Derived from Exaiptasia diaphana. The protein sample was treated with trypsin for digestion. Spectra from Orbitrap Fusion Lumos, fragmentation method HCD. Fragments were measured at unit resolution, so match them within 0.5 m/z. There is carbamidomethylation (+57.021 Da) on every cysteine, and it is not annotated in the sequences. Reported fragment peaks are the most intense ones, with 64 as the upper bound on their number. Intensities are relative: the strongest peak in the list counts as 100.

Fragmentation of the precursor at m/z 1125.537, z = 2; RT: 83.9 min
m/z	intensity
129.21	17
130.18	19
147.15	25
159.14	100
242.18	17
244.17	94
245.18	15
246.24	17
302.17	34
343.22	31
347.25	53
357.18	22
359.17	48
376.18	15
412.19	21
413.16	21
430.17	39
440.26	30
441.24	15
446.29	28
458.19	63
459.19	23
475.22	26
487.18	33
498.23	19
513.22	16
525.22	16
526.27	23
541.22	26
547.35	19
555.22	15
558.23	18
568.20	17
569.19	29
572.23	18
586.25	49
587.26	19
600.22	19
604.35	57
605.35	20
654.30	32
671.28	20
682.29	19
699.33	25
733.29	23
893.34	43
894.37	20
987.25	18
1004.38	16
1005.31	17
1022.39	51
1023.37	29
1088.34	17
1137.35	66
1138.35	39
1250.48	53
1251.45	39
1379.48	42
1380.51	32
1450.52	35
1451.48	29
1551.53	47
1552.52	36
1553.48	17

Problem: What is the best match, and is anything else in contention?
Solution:
1. VGWDQITAELDECEGTVTVK (confidence 0.99)

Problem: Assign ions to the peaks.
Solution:
mz,ion
129.21,a2 or y1-H2O
147.15,y1
159.14,W immonium
246.24,y2
343.22,b3
347.25,y3
430.17,a4
440.26,b4-H2O
446.29,y4
458.19,b4
459.19,b4 13C
547.35,y5
558.23,a5
568.20,b5-H2O
569.19,b5-NH3 or y10++
586.25,b5
604.35,y6
605.35,y6 13C
671.28,a6
682.29,b6-NH3
699.33,b6
733.29,y7
893.34,y8
894.37,y8 13C
1004.38,y9-H2O
1005.31,y9-NH3
1022.39,y9
1023.37,y9 13C
1137.35,y10
1138.35,y10 13C
1250.48,y11
1251.45,y11 13C
1379.48,y12
1380.51,y12 13C
1450.52,y13
1451.48,y13 13C
1551.53,y14
1552.52,y14 13C

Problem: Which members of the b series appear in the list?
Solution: b3, b4, b5 and b6.

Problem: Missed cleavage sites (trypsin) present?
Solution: None present.

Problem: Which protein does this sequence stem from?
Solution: Calx-beta domain-containing protein (A0A913X3T9), residues 83 to 102.